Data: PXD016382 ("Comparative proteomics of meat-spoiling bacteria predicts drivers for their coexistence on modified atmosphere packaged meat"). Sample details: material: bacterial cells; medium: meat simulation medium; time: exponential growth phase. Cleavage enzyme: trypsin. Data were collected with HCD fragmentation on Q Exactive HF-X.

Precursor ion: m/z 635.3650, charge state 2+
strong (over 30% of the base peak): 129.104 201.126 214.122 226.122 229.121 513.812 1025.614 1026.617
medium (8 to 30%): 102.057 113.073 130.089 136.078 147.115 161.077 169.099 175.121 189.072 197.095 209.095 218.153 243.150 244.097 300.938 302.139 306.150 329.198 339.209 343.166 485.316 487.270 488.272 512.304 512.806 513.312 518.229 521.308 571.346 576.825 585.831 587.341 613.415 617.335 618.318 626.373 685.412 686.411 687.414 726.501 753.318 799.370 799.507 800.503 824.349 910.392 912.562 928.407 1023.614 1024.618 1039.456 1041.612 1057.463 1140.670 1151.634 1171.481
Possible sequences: {"VEEGELKGPIAK": 0.99}
Modified residues: none
Formula: C56H96N14O19
Theoretical neutral mass: 1268.6976 Da
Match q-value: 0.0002
Precursor neutral mass: 1268.715 Da
Stretches of unproven order: G4-E5, G8-I10
Ions assigned:
  147.115 y1+
  218.153 y2+
  485.316 y5+
  613.415 y6+
  726.501 y7+
  912.562 y9+
  1041.612 y10+
  521.308 y10++
  585.831 y11++
  229.121 b2+
  129.104 y1-H2O+
  130.089 y1-NH3+
  512.304 y10-H2O++
  576.825 y11-H2O++
  201.126 a2+
  339.209 internal GPIA
  102.057 E immonium
  512.806 y10-H2O++ M+1